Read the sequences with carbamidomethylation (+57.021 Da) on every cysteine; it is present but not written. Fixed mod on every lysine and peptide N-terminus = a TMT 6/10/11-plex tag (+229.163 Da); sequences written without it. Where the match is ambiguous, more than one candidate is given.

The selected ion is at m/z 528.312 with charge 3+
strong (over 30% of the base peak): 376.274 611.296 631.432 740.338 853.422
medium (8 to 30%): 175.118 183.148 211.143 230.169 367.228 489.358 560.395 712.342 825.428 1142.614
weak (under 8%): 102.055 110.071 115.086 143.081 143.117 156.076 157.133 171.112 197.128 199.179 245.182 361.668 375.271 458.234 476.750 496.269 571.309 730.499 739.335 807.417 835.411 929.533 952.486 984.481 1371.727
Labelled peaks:
376.274: y1
489.358: y2
245.182: y2^2
560.395: y3
631.432: y4
730.499: y5
367.228: b1
496.269: b2
611.296: b3
740.338: b4
853.422: b5
952.486: b6
476.750: b6^2
361.668: b4-H2O^2
835.411: b5-H2O
712.342: a4
825.428: a5
115.086: int(AA-CO)
143.081: int(AA)
143.117: int(VA-CO)
171.112: int(VA)
102.055: imm(E)
110.071: imm(H)
230.169: intact tag
Rank 1: HEDEIVAALK (confidence 0.99)
Modifications: only the fixed ones
Molecular formula: C65[13C]8H121N15[15N]2O21
Calculated monoisotopic mass: 1581.9132 Da
Species: Nematostella vectensis
Observed mass: 1581.914 Da
Residues whose order the peaks leave open: none

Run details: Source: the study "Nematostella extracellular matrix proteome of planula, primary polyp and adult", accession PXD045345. Organism: Nematostella vectensis. Conditions of this sample: material: decellularized mesoglea (extracellular matrix). The peptides result from digestion with trypsin. Analysis was carried out on Q Exactive.